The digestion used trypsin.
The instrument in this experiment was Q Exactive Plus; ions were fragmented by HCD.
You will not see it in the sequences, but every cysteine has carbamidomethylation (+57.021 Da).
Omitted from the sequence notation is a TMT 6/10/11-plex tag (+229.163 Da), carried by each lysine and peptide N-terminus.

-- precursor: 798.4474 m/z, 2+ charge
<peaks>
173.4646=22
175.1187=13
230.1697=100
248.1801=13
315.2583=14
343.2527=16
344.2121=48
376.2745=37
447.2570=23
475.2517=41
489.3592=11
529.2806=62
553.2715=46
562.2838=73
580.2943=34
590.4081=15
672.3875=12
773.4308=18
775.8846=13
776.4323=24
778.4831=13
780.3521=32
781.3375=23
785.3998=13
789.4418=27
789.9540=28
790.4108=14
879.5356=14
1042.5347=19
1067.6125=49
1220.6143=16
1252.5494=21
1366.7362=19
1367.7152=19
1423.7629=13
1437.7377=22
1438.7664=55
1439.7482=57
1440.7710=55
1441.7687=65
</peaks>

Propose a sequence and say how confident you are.
* PSDSTTSTTIK	0.99

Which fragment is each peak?
cleaved tag 230.1697
b3 529.2806
y8 1067.6125
y1 376.2745
precursor-H2O++ 789.4418
b10 1220.6143
y3 590.4081
y6 879.5356
y5 778.4831
y2 489.3592

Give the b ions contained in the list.
b3 and b10.

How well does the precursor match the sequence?
Since the calculated m/z is 798.4483, the error works out to -1.1 ppm.

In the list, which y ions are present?
y1, y2, y3, y5, y6 and y8.